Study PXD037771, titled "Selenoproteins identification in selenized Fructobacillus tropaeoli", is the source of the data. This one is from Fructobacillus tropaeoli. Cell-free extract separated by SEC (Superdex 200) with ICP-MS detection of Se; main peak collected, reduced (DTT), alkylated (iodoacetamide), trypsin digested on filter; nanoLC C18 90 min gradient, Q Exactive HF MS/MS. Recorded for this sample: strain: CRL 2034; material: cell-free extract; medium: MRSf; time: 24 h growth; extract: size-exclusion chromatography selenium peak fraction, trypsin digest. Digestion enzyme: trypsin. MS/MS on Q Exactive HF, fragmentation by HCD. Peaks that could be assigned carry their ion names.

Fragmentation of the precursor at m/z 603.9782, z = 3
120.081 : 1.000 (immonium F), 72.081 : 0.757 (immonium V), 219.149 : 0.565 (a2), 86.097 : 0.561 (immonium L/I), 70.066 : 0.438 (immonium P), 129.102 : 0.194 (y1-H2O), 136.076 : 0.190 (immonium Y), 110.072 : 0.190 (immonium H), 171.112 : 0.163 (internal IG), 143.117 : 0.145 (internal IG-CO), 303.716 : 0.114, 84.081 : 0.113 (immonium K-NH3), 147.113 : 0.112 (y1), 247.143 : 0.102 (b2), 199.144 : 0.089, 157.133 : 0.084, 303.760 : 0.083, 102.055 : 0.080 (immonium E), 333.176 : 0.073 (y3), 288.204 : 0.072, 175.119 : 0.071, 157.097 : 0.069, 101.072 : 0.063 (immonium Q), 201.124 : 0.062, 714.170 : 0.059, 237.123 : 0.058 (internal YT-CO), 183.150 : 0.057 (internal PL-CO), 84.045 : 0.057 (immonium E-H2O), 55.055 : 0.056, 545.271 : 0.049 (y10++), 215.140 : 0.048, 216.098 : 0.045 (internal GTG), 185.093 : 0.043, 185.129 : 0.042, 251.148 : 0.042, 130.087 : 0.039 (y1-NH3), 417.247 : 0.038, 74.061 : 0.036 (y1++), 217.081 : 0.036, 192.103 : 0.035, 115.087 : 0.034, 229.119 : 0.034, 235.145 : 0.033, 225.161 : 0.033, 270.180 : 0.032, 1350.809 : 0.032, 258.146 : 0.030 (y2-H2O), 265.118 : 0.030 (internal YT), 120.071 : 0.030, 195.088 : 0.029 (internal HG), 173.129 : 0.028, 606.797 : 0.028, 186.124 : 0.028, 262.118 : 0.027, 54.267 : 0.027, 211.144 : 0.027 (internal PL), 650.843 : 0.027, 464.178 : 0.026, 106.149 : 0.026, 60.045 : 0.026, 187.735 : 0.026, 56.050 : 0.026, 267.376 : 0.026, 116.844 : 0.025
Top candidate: FVYTPLHGTGQYIGEK
Confidence in the match: 0.70